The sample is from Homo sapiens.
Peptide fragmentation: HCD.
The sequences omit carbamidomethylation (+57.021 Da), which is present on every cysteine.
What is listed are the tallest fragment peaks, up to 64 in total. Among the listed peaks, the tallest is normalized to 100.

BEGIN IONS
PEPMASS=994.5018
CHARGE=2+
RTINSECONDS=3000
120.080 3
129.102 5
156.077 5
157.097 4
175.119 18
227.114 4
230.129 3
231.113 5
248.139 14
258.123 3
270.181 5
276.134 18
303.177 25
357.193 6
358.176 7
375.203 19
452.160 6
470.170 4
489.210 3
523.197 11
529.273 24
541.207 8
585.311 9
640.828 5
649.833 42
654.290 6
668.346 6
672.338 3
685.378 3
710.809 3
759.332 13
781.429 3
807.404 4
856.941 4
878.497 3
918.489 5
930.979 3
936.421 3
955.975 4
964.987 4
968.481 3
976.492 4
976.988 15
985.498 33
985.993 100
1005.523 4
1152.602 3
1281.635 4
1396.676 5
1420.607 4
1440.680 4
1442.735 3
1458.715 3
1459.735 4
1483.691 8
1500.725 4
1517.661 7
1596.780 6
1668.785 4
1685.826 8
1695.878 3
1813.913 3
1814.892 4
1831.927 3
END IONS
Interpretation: QFVLSDEFSHLRPEQR (prob. 0.99)
Mods: none | Chemical formula: C88H134N26O27 | Monoisotopic mass: 1986.9912 Da | Precursor error: -1.1 ppm | Share of listed intensity explained: 70% | Backbone bonds with an ion: 9 of 15 | Source protein: Structural maintenance of chromosomes protein 3 (SMC3, Q9UQE7) | Location: 46-61 | Species: Homo sapiens | Order not shown by the fragments: Q1-F2, S5-D6, F8-L11, P13-E14
What each peak is: 175.12 = y1, 303.18 = y2, 529.27 = y4, 685.38 = y5, 585.31 = y9(2+), 649.83 = y10(2+), 1500.73 = y12, 807.40 = y13(2+), 856.94 = y14(2+), 276.13 = b2, 375.20 = b3, 1459.74 = b12, 1685.83 = b14, 668.35 = y5-NH3, 781.43 = y6-NH3, 918.49 = y7-NH3, 1005.52 = y8-NH3, 1281.64 = y10-NH3, 640.83 = y10-H2O(2+), 1483.69 = y12-NH3, 1596.78 = y13-NH3, 258.12 = b2-H2O, 357.19 = b3-H2O, 358.18 = b3-NH3, 672.34 = b6-H2O, 248.14 = a2, 985.50 = p-H2O(2+), 985.99 = p-NH3(2+), 120.08 = F immonium